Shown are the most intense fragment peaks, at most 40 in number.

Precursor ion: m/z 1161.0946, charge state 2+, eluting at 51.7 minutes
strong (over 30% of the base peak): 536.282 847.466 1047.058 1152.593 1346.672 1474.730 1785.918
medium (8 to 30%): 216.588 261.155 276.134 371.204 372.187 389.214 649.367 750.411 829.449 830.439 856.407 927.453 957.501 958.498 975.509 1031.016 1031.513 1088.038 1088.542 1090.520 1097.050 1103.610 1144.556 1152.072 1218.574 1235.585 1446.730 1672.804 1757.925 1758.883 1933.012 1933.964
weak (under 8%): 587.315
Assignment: [Acetyl]-ADIQTERAYQKQPTIFQNK [0.99]
Modified residues: acetylation on the N-terminus
Elemental formula: C102H161N29O33
Theoretical neutral mass: 2320.1812 Da
Precursor error: -2.8 ppm
Matched intensity: 89%
Cleavages seen: 13 of 18
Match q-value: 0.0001
Observed mass: 2320.175 Da
Order taken from the database: A1-D2, I3-R7
What each peak is: 261.155 y(2), 389.214 y(3), 536.282 y(4), 649.367 y(5), 750.411 y(6), 847.466 y(7), 975.509 y(8), 1103.610 y(9), 1047.058 y(17)(2+), 856.407 b(7), 927.453 b(8), 1090.520 b(9), 1218.574 b(10), 1346.672 b(11), 1474.730 b(12), 1672.804 b(14), 1785.918 b(15), 1031.016 b(17)(2+), 1088.038 b(18)(2+), 371.204 y(3)-18, 372.187 y(3)-17, 829.449 y(7)-18, 830.439 y(7)-17, 957.501 y(8)-18, 958.498 y(8)-17, 1446.730 a(12), 1757.925 a(15), 1152.072 precursor-18(2+), 1152.593 precursor-17(2+), 276.134 internal-FQ, 587.315 internal-PTIFQ, 1031.513 b(17)(2+)+i, 1088.542 b(18)(2+)+i

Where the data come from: Sample organism: Mus musculus. Recorded for this sample: strain: NRAS-mutated mouse melanoma cells; material: cultured melanoma cells; medium: HAM F-12 with 10% fetal bovine serum; extract: anti-ARAF immunoprecipitation, on-bead tryptic digest. Digestion of the proteins employed trypsin. The spectra come from Q Exactive HF-X, and fragmentation was by HCD.